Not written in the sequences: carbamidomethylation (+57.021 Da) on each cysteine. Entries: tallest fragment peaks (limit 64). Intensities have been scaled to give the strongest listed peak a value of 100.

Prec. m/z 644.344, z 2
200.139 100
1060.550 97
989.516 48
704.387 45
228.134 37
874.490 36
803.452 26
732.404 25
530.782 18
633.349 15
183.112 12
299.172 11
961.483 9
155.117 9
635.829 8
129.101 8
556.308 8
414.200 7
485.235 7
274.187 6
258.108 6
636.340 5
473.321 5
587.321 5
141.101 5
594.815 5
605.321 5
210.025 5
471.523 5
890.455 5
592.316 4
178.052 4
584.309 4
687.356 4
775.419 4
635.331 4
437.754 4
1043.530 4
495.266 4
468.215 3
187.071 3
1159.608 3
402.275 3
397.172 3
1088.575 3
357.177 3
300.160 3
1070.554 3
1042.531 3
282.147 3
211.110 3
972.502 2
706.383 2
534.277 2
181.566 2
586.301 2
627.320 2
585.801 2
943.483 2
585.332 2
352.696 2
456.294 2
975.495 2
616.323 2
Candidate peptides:
* NIADAVACAKRV [confident]
Formula: C53H94N18O17S
Calculated monoisotopic mass: 1286.6765 Da
Bond coverage: 11 of 11
Source protein: Lysozyme C (LYZ, P61626)
Location: 106-117
Order taken from the database: none
Assignments: 187.071: internal AD; 200.139: a2; 211.110: b2-NH3; 228.134: b2; 258.108: internal ADA; 274.187: y2; 282.147: b3-NH3; 299.172: b3; 352.696: y6 2+; 357.177: internal ADAV; 397.172: b4-NH3; 402.275: y3; 414.200: b4; 437.754: y8 2+; 456.294: y4-NH3; 468.215: b5-NH3; 473.321: y4; 485.235: b5; 495.266: y9 2+; 530.782: y10 2+; 556.308: a6; 584.309: b6; 585.801: b11 2+; 586.301: b11 2+ isotope; 587.321: y11 2+; 616.323: y5-NH3; 633.349: y5; 635.331: p-H2O 2+; 635.829: p-NH3 2+; 687.356: y6-NH3; 704.387: y6; 803.452: y7; 874.490: y8; 972.502: y9-NH3; 989.516: y9; 1042.531: y10-H2O; 1043.530: y10-NH3; 1060.550: y10

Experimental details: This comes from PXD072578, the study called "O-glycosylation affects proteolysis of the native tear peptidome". Source organism: Homo sapiens. Sample details: material: tear fluid; extract: endogenous peptides (10 kDa filtrate). No digest: the peptides were measured without adding a protease. These are HCD spectra acquired on Orbitrap Eclipse.